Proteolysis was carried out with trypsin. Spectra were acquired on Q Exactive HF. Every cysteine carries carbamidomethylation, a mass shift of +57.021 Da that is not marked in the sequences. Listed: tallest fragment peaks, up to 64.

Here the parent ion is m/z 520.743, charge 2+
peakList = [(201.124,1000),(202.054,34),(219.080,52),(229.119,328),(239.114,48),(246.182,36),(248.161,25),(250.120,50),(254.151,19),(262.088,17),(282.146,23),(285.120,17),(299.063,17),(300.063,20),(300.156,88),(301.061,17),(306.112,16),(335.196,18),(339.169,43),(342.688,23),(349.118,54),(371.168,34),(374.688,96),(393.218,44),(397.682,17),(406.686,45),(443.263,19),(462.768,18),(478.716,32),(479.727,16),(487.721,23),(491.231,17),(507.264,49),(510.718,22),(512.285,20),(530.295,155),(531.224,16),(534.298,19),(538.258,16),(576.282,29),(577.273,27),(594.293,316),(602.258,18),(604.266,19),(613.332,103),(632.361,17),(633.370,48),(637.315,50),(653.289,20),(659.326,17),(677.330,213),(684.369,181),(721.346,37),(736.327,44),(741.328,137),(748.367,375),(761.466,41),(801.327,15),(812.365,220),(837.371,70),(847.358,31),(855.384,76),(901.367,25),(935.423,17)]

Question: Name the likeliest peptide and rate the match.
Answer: {"DLAM[+15.9949]SNM[+15.9949]VK": 0.99}

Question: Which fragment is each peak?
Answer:
201.12 → a2
219.08 → internal AM[+15.9949]
229.12 → b2
246.18 → y2
262.09 → internal NM[+15.9949]
282.15 → b3-H2O
300.16 → b3
306.11 → internal AM[+15.9949]S
339.17 → y6-CH4SO²⁺
349.12 → internal M[+15.9949]SN
371.17 → y6²⁺
374.69 → y7-CH4SO²⁺
393.22 → y3
397.68 → y7-H2O²⁺
406.69 → y7²⁺
443.26 → y4-CH4SO
507.26 → y4
530.30 → y5-CH4SO
576.28 → y5-H2O
594.29 → y5
677.33 → y6-CH4SO
741.33 → y6
748.37 → y7-CH4SO
812.37 → y7

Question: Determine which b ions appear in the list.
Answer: b2 and b3.